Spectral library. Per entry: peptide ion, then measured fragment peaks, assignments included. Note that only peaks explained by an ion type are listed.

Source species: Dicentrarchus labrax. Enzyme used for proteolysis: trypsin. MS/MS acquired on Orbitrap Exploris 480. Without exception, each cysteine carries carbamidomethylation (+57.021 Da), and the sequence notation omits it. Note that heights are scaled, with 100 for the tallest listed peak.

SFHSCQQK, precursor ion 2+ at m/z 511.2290
m=120.081 h=41 immonium F
m=129.102 h=70 y1-H2O+
m=130.087 h=19 y1-NH3+
m=133.043 h=8 immonium C(cam)
m=147.113 h=28 y1+
m=207.113 h=94 a2+
m=225.098 h=10 internal HS
m=235.109 h=6 b2+
m=248.071 h=6 internal SC
m=257.161 h=15 y2-H2O+
m=258.146 h=12 y2-NH3+
m=275.172 h=8 y2+
m=285.135 h=9 internal FH
m=354.156 h=23 b3-H2O+
m=372.167 h=29 b3+
m=374.151 h=5 b6++
m=376.130 h=4 internal SCQ
m=385.174 h=28 y6-H2O++
m=385.669 h=18 y6-NH3++
m=386.207 h=5 y3-NH3+
m=394.180 h=100 y6++
m=431.206 h=5 a4+
m=458.707 h=4 y7-H2O++
m=459.205 h=10 b4+
m=467.714 h=10 y7++
m=502.226 h=9 parent-H2O++
m=502.720 h=14 parent-NH3++
m=504.188 h=4 internal SCQQ
m=563.259 h=15 y4+
m=601.223 h=4 b5-H2O+
m=619.231 h=8 b5+
m=632.283 h=4 y5-H2O+
m=633.267 h=8 y5-NH3+
m=650.293 h=76 y5+
m=729.280 h=5 b6-H2O+
m=747.287 h=12 b6+
m=769.341 h=7 y6-H2O+
m=770.335 h=5 y6-NH3+
m=787.353 h=47 y6+
Est. probability: 99%

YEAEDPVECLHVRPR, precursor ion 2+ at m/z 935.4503
m=136.076 h=3 immonium Y
m=157.108 h=1 y1-H2O+
m=175.119 h=2 y1+
m=265.118 h=3 a2+
m=272.172 h=6 y2+
m=293.113 h=5 b2+
m=316.113 h=1 internal AED
m=364.151 h=2 b3+
m=411.246 h=2 y3-NH3+
m=428.273 h=1 y3+
m=469.261 h=3 y7++
m=527.342 h=1 y4+
m=608.219 h=2 b5+
m=623.331 h=6 y10-NH3++
m=631.843 h=100 y10++
m=647.375 h=2 y5-NH3+
m=664.401 h=2 y5+
m=680.352 h=1 y11-H2O++
m=680.845 h=2 y11-NH3++
m=689.357 h=5 y11++
m=789.397 h=9 y13++
m=920.492 h=1 y7-NH3+
m=926.447 h=2 parent-H2O++
m=926.940 h=7 parent-NH3++
m=933.387 h=1 b8+
m=1049.532 h=1 y8-NH3+
m=1245.657 h=4 y10-NH3+
m=1262.679 h=2 y10+
m=1343.563 h=1 b11+
m=1360.672 h=1 y11-NH3+
m=1598.734 h=2 b13+
Est. probability: 99%

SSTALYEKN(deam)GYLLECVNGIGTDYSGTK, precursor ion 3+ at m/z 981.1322
m=129.102 h=20 y1-H2O+
m=133.043 h=35 immonium C(cam)
m=136.075 h=33 immonium Y
m=147.113 h=11 y1+
m=258.107 h=15 b3-H2O+
m=305.182 h=12 y3+
m=329.145 h=17 b4-H2O+
m=347.156 h=13 b4+
m=392.213 h=18 y4+
m=460.240 h=11 b5+
m=555.278 h=18 y5+
m=670.301 h=10 y6+
m=771.354 h=15 y7+
m=810.357 h=9 y8-H2O+
m=828.373 h=100 y8+
m=941.457 h=17 y9+
m=998.476 h=47 y10+
m=1112.522 h=56 y11+
m=1194.560 h=8 y12-NH3+
m=1211.592 h=14 y12+
m=1215.556 h=24 b11+
m=1310.598 h=7 b24-NH3++
m=1328.631 h=25 b12+
m=1371.620 h=19 y13+
m=1441.714 h=8 b13+
m=1500.663 h=10 y14+
m=1570.774 h=10 b14+
Est. probability: 90%

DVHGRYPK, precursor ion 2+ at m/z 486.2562
m=129.102 h=11 y1-H2O+
m=130.086 h=1 y1-NH3+
m=147.113 h=3 y1+
m=187.108 h=37 a2+
m=195.088 h=2 internal HG
m=209.139 h=1 internal VH-CO
m=214.131 h=2 internal GR
m=215.103 h=3 b2+
m=226.155 h=3 y2-H2O+
m=237.135 h=4 internal VH
m=244.166 h=12 y2+
m=283.146 h=2 b5++
m=334.152 h=8 b3-H2O+
m=351.189 h=10 internal HGR
m=352.160 h=11 b3+
m=364.680 h=3 b6++
m=370.699 h=13 y6-NH3++
m=377.196 h=2 internal GRY
m=379.209 h=100 y6++
m=407.230 h=3 y3+
m=413.201 h=1 b7++
m=428.743 h=16 y7++
m=477.251 h=5 parent-H2O++
m=477.747 h=7 parent-NH3++
m=514.250 h=2 internal HGRY
m=563.330 h=2 y4+
m=565.285 h=5 b5+
m=603.328 h=6 y5-NH3+
m=620.352 h=56 y5+
m=700.357 h=3 a6+
m=711.322 h=1 b6-NH3+
m=728.348 h=6 b6+
m=740.383 h=3 y6-NH3+
m=757.411 h=30 y6+
Est. probability: 99%